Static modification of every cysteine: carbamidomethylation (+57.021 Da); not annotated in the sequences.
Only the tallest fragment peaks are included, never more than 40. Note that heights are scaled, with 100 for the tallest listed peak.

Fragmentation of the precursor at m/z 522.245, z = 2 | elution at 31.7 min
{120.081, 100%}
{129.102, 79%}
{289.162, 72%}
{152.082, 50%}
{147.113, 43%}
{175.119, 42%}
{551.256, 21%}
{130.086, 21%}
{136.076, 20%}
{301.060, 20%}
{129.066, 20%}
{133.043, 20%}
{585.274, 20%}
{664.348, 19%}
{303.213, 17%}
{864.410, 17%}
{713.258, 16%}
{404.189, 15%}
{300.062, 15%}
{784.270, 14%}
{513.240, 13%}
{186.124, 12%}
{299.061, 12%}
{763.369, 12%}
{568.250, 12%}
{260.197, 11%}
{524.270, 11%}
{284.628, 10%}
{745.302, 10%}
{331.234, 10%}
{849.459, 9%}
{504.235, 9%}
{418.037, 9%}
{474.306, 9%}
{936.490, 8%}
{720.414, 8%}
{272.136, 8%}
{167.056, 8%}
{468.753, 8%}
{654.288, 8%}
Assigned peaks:
- y1-H2O, 129.102
- y1-NH3, 130.086
- y1, 147.113
- a1, 152.082
- y2, 260.197
- y3, 331.234
- parent-H2O++, 513.240
- b6, 713.258
- y7, 763.369
- y8, 864.410
Matches:
* [Acetyl]-HTADMDALK (90%)
PTMs: acetylation on the N-terminus; Cleavages seen: 5 of 8; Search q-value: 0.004; Source protein: Apolipoprotein A-I (LOC127362115, A0A8P4GDQ8); Position in protein: 150-158; Species: Dicentrarchus labrax; Residues whose order the peaks leave open: A3-D6

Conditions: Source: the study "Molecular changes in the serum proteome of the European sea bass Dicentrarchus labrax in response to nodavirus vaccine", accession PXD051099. Organism of origin: Dicentrarchus labrax. The sample: material: blood serum. Digestion protease: trypsin. The mass spectrometer was Orbitrap Exploris 480.